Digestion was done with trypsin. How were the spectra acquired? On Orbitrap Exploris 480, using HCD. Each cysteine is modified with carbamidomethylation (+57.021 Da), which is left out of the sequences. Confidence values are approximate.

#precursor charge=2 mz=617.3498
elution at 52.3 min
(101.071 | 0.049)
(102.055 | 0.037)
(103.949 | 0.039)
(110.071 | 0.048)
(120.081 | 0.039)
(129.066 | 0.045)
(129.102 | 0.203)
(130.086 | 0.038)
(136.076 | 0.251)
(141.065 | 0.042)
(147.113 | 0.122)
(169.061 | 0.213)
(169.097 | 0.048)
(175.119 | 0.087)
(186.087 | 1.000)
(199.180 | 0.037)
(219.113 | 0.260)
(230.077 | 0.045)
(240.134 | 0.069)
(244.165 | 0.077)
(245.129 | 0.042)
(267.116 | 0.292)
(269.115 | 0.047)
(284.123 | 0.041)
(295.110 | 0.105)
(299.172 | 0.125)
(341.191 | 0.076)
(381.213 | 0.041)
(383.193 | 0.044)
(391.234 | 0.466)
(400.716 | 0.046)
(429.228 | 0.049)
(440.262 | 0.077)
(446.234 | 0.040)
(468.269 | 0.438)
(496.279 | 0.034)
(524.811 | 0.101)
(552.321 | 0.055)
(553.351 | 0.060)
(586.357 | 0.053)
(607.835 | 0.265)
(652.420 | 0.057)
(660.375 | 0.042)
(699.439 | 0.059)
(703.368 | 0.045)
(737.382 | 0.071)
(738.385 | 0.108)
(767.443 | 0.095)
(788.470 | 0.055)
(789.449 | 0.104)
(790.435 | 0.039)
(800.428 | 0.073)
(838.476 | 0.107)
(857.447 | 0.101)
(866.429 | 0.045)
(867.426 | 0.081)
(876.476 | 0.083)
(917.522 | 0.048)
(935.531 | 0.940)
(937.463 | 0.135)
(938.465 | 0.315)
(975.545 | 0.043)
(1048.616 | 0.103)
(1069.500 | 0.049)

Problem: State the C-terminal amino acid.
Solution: Lysine, symbol K.

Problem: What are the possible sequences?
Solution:
1. GQLPADVIVGHK	near certain, 99%

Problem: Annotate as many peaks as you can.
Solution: 101.071: immonium Q | 110.071: immonium H | 129.102: y1-H2O | 130.086: y1-NH3 | 147.113: y1 | 169.061: b2-NH3 | 169.097: int PA | 186.087: b2 | 284.123: int PAD | 299.172: b3 | 341.191: y3 | 383.193: int PADV | 440.262: y4 | 468.269: y9 2+ | 496.279: int PADVI | 524.811: y10 2+ | 553.351: y5 | 652.420: y6 | 767.443: y7 | 838.476: y8 | 876.476: b9-NH3 | 917.522: y9-H2O | 935.531: y9 | 1048.616: y10
Probably mixed in: YMAEGAVEYAK, charge 2, m/z 616.29; its peaks: 295.110: b2 | 381.213: y3 | 737.382: y7 | 866.429: y8 | 937.463: y9